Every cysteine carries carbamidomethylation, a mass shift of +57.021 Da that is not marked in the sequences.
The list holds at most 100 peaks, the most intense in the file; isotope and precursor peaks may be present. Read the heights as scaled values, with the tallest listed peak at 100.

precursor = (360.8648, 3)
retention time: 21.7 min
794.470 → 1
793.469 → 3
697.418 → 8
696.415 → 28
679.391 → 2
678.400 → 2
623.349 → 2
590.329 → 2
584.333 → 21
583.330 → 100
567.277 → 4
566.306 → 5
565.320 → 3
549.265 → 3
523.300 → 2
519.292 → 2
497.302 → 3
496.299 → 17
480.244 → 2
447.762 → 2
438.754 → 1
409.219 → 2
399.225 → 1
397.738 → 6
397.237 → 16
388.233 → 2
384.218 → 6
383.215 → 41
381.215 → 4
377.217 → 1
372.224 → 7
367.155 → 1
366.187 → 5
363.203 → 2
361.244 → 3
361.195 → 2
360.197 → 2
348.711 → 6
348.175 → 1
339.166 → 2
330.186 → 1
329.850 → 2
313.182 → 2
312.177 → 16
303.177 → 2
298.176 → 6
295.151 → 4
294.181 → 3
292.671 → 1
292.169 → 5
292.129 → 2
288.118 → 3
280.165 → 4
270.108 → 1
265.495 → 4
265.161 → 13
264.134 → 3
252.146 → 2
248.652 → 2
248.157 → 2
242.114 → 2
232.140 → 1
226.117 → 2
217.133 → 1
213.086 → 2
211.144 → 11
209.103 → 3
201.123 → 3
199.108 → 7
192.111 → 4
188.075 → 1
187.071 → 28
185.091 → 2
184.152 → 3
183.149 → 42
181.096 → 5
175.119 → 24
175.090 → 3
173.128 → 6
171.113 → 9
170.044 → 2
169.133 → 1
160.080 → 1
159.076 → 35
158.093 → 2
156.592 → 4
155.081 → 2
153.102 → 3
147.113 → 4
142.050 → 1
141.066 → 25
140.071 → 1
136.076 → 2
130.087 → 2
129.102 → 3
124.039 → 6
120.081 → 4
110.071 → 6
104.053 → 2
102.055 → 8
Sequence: GETPISIAHR
Est. probability: 0.99
Monoisotopic mass: 1079.5724 Da
Cleavages seen: 8 of 9
Precursor neutral mass: 1079.573 Da
Peaks accounted for:
mz,ion
583.33,y5
183.15,internal-PI-CO
383.22,y3
159.08,a2
187.07,b2
696.42,y6
175.12,y1
584.33,y5 13C
496.30,y4
312.18,y2
397.24,y7²⁺
265.16,y7³⁺
211.14,internal-PI
171.11,internal-TP-CO
102.06,immonium E
697.42,y6 13C
199.11,internal-TP
173.13,internal-IS-CO
110.07,immonium H
384.22,y3 13C
397.74,y7²⁺ 13C
298.18,internal-PIS
348.71,y6²⁺
292.17,y5²⁺
566.31,y5-NH3
366.19,y3-NH3
181.10,internal-TP-H2O
265.50,y7³⁺ 13C
567.28,b6-H2O
295.15,y2-NH3
192.11,y3²⁺
280.17,internal-PIS-H2O
156.59,y2²⁺
201.12,internal-IS
565.32,y5-H2O
184.15,internal-PI-CO 13C
288.12,b3
793.47,y7
497.30,y4 13C
209.10,internal-AH
388.23,y7-H2O²⁺
248.65,y4²⁺
409.22,internal-SIAH
480.24,b5-H2O
158.09,y1-NH3
447.76,y8²⁺
678.40,y6-H2O
313.18,y2 13C
679.39,y6-NH3
438.75,y8-H2O²⁺
292.67,y5²⁺ 13C
270.11,b3-H2O
399.23,internal-TPIS
794.47,y7 13C
188.08,b2 13C
160.08,a2 13C

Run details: Experimental condition: run type: standard; material: synthetic tryptic peptide pool. Instrument: Orbitrap Fusion ETD, HCD. Material: synthetic peptides.